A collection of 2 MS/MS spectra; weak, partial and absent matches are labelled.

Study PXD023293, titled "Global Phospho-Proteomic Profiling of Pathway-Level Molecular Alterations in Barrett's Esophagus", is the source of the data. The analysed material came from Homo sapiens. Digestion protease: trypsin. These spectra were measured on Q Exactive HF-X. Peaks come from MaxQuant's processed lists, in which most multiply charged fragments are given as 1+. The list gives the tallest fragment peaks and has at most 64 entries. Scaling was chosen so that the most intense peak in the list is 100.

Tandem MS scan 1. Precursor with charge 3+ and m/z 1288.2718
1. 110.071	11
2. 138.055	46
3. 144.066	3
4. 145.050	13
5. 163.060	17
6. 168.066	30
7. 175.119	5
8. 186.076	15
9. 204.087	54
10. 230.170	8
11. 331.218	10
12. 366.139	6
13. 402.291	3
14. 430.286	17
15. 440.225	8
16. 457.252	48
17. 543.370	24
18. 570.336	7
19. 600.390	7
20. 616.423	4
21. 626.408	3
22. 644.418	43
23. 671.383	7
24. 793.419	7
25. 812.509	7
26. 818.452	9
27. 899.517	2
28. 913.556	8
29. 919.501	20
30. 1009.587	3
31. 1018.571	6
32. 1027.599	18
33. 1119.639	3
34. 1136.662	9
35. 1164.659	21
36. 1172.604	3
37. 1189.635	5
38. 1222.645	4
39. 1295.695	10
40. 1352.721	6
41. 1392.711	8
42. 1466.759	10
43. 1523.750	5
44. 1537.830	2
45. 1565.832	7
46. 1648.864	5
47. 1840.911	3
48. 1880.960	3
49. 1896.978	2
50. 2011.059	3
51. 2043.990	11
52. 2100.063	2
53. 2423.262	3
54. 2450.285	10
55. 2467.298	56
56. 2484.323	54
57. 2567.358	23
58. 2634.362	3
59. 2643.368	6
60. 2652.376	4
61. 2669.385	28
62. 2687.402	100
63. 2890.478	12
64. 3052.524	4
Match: [TMT6plex]-TVLTPATNHMGN[Glycan:HexNAc2Hex6]VTFTIPANR (90%)
Calculated mass: 3861.7915 Da | Precursor mass error: +0.5 ppm | From protein: Complement C3 (C3, P01024) | Measured neutral mass: 3861.794 Da
Assigned peaks:
1. 110.071	11 = Imm-H
2. 138.055	46 = HexNAc fragment
3. 144.066	3 = HexNAc fragment
4. 145.050	13 = ?
5. 163.060	17 = ?
6. 168.066	30 = HexNAc-2H2O
7. 175.119	5 = y1
8. 186.076	15 = HexNAc-H2O
9. 204.087	54 = HexNAc
10. 230.170	8 = cleaved tag
11. 331.218	10 = b1
12. 366.139	6 = HexHexNAc
13. 402.291	3 = a2
14. 430.286	17 = b2
15. 440.225	8 = y4-NH3
16. 457.252	48 = y4
17. 543.370	24 = b3
18. 570.336	7 = y5
19. 600.390	7 = ?
20. 616.423	4 = a4
21. 626.408	3 = b4-H2O
22. 644.418	43 = b4
23. 671.383	7 = y6
24. 793.419	7 = ?
25. 812.509	7 = b6
26. 818.452	9 = y7
27. 899.517	2 = ?
28. 913.556	8 = b7
29. 919.501	20 = y8
30. 1009.587	3 = b8-H2O
31. 1018.571	6 = y9
32. 1027.599	18 = b8
33. 1119.639	3 = ?
34. 1136.662	9 = a9
35. 1164.659	21 = b9
36. 1172.604	3 = y11-NH3
37. 1189.635	5 = y11
38. 1222.645	4 = ?
39. 1295.695	10 = b10
40. 1352.721	6 = b11
41. 1392.711	8 = ?
42. 1466.759	10 = b12
43. 1523.750	5 = ?
44. 1537.830	2 = a13
45. 1565.832	7 = b13
46. 1648.864	5 = b14-H2O
47. 1840.911	3 = y17
48. 1880.960	3 = ?
49. 1896.978	2 = b16-H2O
50. 2011.059	3 = b17-NH3
51. 2043.990	11 = ?
52. 2100.063	2 = ?
53. 2423.262	3 = ?
54. 2450.285	10 = ?
55. 2467.298	56 = ?
56. 2484.323	54 = Y0
57. 2567.358	23 = ?
58. 2634.362	3 = ?
59. 2643.368	6 = ?
60. 2652.376	4 = ?
61. 2669.385	28 = ?
62. 2687.402	100 = Y1
63. 2890.478	12 = Y2
64. 3052.524	4 = Y3

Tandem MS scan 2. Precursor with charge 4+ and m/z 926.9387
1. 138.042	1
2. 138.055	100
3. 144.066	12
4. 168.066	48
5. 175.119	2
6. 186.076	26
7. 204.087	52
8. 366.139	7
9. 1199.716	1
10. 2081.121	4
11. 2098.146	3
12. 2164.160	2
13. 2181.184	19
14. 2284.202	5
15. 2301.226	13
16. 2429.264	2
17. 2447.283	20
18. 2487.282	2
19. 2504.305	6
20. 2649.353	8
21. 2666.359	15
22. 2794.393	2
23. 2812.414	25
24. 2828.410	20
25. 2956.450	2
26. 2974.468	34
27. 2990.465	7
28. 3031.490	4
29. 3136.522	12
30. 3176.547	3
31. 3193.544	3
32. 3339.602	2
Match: no confident match
Measured neutral mass: 3703.726 Da